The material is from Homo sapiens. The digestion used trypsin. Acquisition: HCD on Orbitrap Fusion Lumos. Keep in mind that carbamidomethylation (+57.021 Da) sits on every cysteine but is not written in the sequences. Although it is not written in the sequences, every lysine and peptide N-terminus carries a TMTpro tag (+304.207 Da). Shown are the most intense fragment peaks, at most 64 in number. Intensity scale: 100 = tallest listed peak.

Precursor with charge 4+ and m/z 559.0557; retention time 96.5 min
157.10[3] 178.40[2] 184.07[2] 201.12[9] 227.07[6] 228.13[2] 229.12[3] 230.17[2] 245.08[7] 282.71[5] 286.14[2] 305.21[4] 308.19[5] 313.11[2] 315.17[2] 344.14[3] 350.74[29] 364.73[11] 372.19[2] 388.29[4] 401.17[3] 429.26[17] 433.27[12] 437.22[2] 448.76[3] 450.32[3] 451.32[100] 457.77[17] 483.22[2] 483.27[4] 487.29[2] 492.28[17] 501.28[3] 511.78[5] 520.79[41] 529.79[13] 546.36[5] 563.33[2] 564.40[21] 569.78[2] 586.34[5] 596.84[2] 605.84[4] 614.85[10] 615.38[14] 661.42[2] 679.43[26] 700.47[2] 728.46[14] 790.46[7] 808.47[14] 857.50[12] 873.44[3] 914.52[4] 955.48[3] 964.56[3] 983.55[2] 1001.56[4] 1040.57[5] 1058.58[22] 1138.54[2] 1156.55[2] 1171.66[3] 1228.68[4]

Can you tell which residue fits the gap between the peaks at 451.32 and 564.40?
A gap of 113.08 fits leucine or isoleucine (L/I), residue mass 113.08.

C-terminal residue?
That is lysine (K).

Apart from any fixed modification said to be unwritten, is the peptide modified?
Yes, it bears phosphorylation on S3.

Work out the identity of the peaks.
internal GV (157.10) | internal VE-CO (201.12) | internal ED-H2O (227.07) | internal GLG (228.13) | internal VE (229.12) | internal ED (245.08) | y2++ (282.71) | internal GVE (286.14) | tag ion (305.21) | internal GSGL (315.17) | internal VED (344.14) | internal GVED (401.17) | b1 (433.27) | y1 (451.32) | b2 (546.36) | y2 (564.40) | b3-H3PO4 (615.38) | y3-H2O (661.42) | y3 (679.43) | b4-H3PO4 (728.46) | y4-H2O (790.46) | y4 (808.47) | b5-H3PO4 (857.50) | b6-H3PO4 (914.52) | b5 (955.48) | y6 (964.56) | b7-H3PO4 (1001.56) | b8-H3PO4 (1058.58) | b8-H2O (1138.54) | b8 (1156.55) | b9-H3PO4 (1171.66) | b10-H3PO4 (1228.68)

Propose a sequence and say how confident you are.
QLS[+79.9663]LEGSGLGVEDLK (confidence 99%)